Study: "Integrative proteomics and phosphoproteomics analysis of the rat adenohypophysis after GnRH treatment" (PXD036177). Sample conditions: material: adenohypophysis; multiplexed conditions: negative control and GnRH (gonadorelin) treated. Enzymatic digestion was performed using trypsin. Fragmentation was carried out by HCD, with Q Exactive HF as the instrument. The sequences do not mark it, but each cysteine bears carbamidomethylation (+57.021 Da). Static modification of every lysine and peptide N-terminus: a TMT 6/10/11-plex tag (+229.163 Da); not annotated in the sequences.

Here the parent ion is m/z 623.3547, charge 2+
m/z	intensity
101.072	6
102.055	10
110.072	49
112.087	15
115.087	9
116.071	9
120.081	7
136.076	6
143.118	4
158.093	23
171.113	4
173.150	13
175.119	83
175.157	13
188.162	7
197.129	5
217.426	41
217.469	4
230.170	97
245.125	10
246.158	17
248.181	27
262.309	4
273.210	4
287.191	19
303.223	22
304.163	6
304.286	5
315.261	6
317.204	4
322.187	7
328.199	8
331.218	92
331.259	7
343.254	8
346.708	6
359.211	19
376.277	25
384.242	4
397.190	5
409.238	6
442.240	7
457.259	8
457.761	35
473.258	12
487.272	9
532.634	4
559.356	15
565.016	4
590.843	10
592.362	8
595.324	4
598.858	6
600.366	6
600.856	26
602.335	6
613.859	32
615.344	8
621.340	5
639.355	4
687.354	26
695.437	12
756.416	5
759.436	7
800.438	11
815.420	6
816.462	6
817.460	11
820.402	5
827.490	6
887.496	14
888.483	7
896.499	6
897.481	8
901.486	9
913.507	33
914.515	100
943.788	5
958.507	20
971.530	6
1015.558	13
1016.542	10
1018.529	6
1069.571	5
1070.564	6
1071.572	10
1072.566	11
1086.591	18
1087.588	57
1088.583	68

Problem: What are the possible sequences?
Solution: EQAELTGIR
How sure: 0.99
Other contenders: none found

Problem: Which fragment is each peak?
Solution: 175.12 (y1), 559.36 (y5), 759.44 (y7), 887.50 (y8), 359.21 (b1), 487.27 (b2), 687.35 (b4), 800.44 (b5), 901.49 (b6), 958.51 (b7), 158.09 (y1-NH3), 328.20 (y3-NH3), 331.22 (a1), 101.07 (imm. Q), 102.06 (imm. E), 112.09 (imm. R-NH3), 230.17 (tag ion)

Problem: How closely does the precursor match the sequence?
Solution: That is an error of +1.7 ppm, since the calculated m/z is 623.3537.